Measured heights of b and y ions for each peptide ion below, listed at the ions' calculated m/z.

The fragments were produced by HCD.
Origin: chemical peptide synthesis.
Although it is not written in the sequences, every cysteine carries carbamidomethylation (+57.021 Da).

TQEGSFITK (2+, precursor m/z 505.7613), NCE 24
	147.113  12.2 y1
	230.114  85.4 b2
	248.160  8.4 y2
	359.156  16.1 b3
	455.237  14.3 y8^2
	652.366  34.1 y6
	781.409  100.0 y7

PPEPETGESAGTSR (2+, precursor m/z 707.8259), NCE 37
	175.119  5.9 y1
	195.113  12.0 b2
	262.151  2.4 y2
	324.155  28.8 b3
	363.199  1.2 y3
	420.220  6.7 y4
	433.204  0.5 y9^2
	491.257  5.5 y5
	546.252  37.7 y11^2
	550.251  2.7 b5
	578.289  19.8 y6
	610.773  1.1 y12^2
	651.298  1.2 b6
	659.299  6.1 y13^2
	707.332  4.9 y7
	708.320  38.6 b7
	764.353  22.0 y8
	837.362  2.2 b8
	865.401  38.8 y9
	924.395  0.5 b9
	994.444  13.9 y10
	995.432  5.5 b10
	1052.453  1.2 b11
	1091.496  100.0 y11
	1153.501  0.4 b12
	1220.539  14.1 y12
	1317.592  16.2 y13

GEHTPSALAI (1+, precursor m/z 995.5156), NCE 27
	324.130  24.6 b3
	425.178  90.6 b4
	571.345  100.0 y6
	672.393  19.3 y7
	680.300  30.5 b7
	793.384  56.9 b8
	809.452  21.4 y8
	864.421  60.3 b9

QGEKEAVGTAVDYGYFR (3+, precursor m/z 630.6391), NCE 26
	175.119  15.2 y1
	243.129  3.5 y3^2
	315.130  3.1 b3
	322.187  3.6 y2
	353.171  5.5 y5^2
	443.225  2.7 b4
	450.725  7.9 b9^2
	460.219  3.3 y7^2
	485.251  11.7 y3
	486.243  14.3 b10^2
	542.272  48.7 y4
	593.291  9.0 b12^2
	624.306  2.9 y11^2
	643.305  6.3 b6
	703.333  3.0 b14^2
	705.336  55.4 y5
	742.373  11.2 b7
	788.394  4.1 y14^2
	799.394  8.4 b8
	820.362  100.0 y6
	881.426  2.1 y16^2
	900.442  5.9 b9
	919.431  42.8 y7
	971.479  12.8 b10
	990.468  14.1 y8
	1148.537  7.4 y10

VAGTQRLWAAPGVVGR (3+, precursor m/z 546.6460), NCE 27
	171.113  13.9 b2
	175.119  1.0 y1
	228.134  1.8 b3
	232.140  1.0 y2
	292.679  55.1 y6^2
	307.174  0.3 b6^2
	328.198  5.7 y7^2
	329.182  0.8 b4
	331.209  3.5 y3
	363.716  0.7 y8^2
	430.277  2.6 y4
	456.756  6.2 y9^2
	487.299  11.8 y5
	492.275  14.7 b9^2
	527.793  7.6 b10^2
	576.320  0.4 b11^2
	584.352  67.3 y6
	591.349  2.4 y11^2
	604.830  0.5 b12^2
	613.342  1.1 b6
	654.365  0.2 b13^2
	655.378  14.9 y12^2
	655.389  14.9 y7
	705.902  5.3 y13^2
	726.426  15.3 y8
	734.413  100.0 y14^2
	769.931  50.1 y15^2
	912.505  4.0 y9
	983.542  7.1 b9
	1025.589  0.5 y10
	1054.579  19.1 b10
	1208.653  0.3 b12

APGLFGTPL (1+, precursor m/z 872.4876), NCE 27
	169.097  3.0 b2
	226.119  6.3 b3
	229.155  37.3 y2
	330.202  6.8 y3
	339.203  23.4 b4
	486.271  38.0 b5
	534.292  7.9 y5
	543.293  22.7 b6
	644.340  100.0 b7
	647.376  1.5 y6
	704.398  0.9 y7
	741.393  2.5 b8
	801.451  10.0 y8